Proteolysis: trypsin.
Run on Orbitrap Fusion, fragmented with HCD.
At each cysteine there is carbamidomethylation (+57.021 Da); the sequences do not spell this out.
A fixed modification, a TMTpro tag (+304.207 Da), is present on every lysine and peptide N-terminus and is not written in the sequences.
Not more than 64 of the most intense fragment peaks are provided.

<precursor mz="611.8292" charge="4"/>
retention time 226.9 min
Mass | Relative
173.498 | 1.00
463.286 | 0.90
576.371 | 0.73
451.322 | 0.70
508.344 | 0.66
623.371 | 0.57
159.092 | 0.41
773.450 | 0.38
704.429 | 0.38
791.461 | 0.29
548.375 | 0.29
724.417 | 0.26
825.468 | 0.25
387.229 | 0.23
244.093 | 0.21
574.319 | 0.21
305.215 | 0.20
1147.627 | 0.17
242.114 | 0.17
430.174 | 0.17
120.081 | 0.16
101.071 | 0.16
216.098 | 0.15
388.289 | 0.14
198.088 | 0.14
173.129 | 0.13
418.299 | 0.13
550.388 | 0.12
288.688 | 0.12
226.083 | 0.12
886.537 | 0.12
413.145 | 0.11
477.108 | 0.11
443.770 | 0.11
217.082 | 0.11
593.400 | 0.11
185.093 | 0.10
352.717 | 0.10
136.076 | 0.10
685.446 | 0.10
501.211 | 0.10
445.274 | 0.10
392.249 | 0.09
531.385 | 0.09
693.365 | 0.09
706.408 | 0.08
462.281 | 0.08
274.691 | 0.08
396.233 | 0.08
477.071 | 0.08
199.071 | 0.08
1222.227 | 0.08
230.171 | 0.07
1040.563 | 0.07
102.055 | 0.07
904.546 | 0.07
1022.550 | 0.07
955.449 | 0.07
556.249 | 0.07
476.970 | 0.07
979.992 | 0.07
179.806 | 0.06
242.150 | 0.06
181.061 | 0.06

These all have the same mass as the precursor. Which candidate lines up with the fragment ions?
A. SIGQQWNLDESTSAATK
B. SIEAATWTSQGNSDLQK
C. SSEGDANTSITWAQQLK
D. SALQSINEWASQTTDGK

D, sequence SALQSINEWASQTTDGK.

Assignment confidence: very high, 99%
Identified fragments:
463.286: b2
576.371: b3
451.322: y1
508.344: y2
623.371: y3
159.092: immonium W
773.450: b5-H2O
704.429: b4
791.461: b5
548.375: a3
724.417: y4
825.468: y5
244.093: NE internal
305.215: cleaved tag
1147.627: b8
430.174: NEW internal
101.071: immonium Q
216.098: QS internal
198.088: QS-H2O internal
226.083: NE-H2O internal
886.537: b6-H2O
217.082: TD internal
501.211: NEWA internal
445.274: b2-H2O
392.249: b1
706.408: y4-H2O
199.071: TD-H2O internal
1040.563: y7
102.055: immonium E
904.546: b6
1022.550: y7-H2O
242.150: LQ internal